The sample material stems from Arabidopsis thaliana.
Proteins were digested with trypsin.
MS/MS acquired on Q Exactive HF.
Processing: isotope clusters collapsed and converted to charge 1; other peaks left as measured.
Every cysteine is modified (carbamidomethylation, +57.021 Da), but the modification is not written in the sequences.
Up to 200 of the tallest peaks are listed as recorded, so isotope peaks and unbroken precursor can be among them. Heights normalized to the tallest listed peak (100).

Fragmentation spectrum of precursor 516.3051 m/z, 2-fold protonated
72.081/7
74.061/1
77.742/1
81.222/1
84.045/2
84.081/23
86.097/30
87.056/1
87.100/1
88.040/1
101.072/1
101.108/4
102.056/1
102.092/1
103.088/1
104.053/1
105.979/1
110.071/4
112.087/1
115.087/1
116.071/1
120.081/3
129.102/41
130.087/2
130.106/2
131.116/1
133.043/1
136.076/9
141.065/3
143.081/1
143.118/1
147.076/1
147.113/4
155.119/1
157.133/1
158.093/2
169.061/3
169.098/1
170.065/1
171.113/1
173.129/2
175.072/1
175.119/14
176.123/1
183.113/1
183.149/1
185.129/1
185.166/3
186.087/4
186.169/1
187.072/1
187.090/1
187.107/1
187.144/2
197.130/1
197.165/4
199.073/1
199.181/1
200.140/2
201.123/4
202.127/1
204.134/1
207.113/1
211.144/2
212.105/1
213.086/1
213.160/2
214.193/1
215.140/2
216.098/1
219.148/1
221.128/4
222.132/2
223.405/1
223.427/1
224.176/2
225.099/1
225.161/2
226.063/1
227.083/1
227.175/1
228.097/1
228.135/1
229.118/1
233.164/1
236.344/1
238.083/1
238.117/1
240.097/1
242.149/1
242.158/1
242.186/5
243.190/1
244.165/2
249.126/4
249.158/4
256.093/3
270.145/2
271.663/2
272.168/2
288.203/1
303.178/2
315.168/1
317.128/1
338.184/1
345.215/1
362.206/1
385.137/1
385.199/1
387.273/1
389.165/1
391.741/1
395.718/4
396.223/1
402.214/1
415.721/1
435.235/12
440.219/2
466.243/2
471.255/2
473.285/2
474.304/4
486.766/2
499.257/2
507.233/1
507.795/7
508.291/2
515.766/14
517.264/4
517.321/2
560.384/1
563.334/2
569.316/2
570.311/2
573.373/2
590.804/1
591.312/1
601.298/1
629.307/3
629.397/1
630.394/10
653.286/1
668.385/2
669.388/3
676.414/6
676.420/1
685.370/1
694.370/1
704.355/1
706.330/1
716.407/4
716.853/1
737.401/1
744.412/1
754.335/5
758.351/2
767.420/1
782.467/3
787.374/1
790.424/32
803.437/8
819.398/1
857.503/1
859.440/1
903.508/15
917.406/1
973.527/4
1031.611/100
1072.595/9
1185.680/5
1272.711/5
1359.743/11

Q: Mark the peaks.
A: 175.119 y1 +R, 288.203 y2 +I, 387.273 y3 +V, 474.304 y4 +S, 573.373 y5 +V, 630.394 y6 +G, 790.424 y7 +C, 395.718 y7 2+, 903.508 y8 +L, 242.186 b2 +KL, 402.214 b3 +C, 744.412 b7, 158.093 y1-NH3, 224.176 b2-H2O, 225.161 b2-NH3, 101.108 a1, 214.193 a2, 507.795 prec-NH3 2+, 317.128 internal CGV, 72.081 immonium V, 84.081 immonium K-NH3, 86.097 immonium L/I, 112.087 immonium R-NH3, 133.043 immonium C(cam), 87.100 immonium L/I isotope, 176.123 y1 isotope, 243.190 b2 isotope, 396.223 y7 2+ isotope

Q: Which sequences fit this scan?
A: KLCGVSVIR (very strong, 99%)

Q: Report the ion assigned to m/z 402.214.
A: The ion b3 accounts for m/z 402.214: the first 3 residues (KLC), charge 1+.

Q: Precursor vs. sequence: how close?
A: Using the theoretical m/z of 516.3051, one obtains an error of -0.1 ppm.